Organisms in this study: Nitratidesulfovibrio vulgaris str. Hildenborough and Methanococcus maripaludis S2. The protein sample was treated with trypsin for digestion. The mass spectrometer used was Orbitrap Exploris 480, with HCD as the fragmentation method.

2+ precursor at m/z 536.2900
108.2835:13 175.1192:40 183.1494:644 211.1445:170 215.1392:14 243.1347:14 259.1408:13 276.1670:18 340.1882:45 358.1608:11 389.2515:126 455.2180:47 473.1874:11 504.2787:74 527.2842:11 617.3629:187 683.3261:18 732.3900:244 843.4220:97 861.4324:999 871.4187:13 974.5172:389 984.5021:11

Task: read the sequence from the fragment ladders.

Precursor at m/z 536.2900 and 2+, hence neutral mass 1070.565 Da.

y ions, from the C-terminus, starting at water plus a proton (19.018):
y1 175.1192: +156.1014 = R
y2 276.1670: +101.0478 = T
y3 389.2515: +113.0845 = L/I
y4 504.2787: +115.0272 = D
y5 617.3629: +113.0842 = L/I
y6 732.3900: +115.0271 = D
y7 861.4324: +129.0424 = E
y8 974.5172: +113.0848 = L/I
Gap from the last y ion to MH+: 97.06 = P

In the b series, reading runs from the N-terminus and begins at a proton (1.007):
b2 211.1445: +210.1372 = maybe L/I + P; order not shown
b3 340.1882: +129.0437 = E
b4 455.2180: +115.0298 = D
b6 683.3261: +228.1081 = maybe D + L/I, or E + V, or M + P; order not shown
MH+ less water exceeds the last b ion by 370.24, corresponding to a gap, not read here

The peptide PIEDLDLTR is the match, with a theoretical mass of 1070.561 Da. The ladders do not distinguish L from I.

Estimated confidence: 0.99
Ion assignments: 175.1192 y1, 183.1494 a2, 211.1445 b2, 215.1392 internal LT, 243.1347 internal IE, 259.1408 y2-NH3, 276.1670 y2, 340.1882 b3, 358.1608 internal IED, 389.2515 y3, 455.2180 b4, 473.1874 internal EDLD, 504.2787 y4, 527.2842 parent-H2O++, 617.3629 y5, 683.3261 b6, 732.3900 y6, 843.4220 y7-H2O, 861.4324 y7, 974.5172 y8